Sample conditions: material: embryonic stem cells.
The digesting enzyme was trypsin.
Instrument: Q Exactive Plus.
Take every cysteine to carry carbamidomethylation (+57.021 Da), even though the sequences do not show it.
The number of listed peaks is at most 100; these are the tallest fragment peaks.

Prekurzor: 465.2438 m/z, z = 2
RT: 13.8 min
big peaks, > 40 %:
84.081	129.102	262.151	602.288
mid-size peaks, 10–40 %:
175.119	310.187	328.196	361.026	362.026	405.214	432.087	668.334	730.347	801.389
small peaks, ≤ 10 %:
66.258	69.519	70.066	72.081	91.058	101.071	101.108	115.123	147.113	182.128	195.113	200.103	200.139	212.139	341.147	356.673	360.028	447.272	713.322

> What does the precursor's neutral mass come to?
The neutral mass is 928.473 Da, from (m/z − 1.00728) × 2.

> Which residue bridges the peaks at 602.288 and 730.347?
The difference is 128.059, which corresponds to glutamine (Q), residue mass 128.059.

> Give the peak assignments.
175.119: y1 +R | 262.151: y2 +S | 602.288: y5 +PQD | 730.347: y6 +Q | 801.389: y7 +A | 200.139: b2 +KA | 328.196: b3 +Q | 668.334: b6 +PQD | 713.322: y6-17 | 356.673: y6-18(2+) | 182.128: b2-18 | 310.187: b3-18 | 101.108: a1 | 200.103: internal AQ | 341.147: internal PQD | 70.066: immonium P | 84.081: immonium K-17 | 101.071: immonium Q

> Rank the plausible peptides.
KAQPQDSR
Estimated confidence: very strong, 99%
Close rivals: none in contention

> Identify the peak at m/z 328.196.
Assignment for m/z 328.196: b3, i.e. the first 3 residues (KAQ), charge 1+.

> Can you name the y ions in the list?
y1, y2, y5, y6 and y7.

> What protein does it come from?
Splicing factor 3B subunit 2 (Sf3b2, Q3UJB0), residues 860 to 867.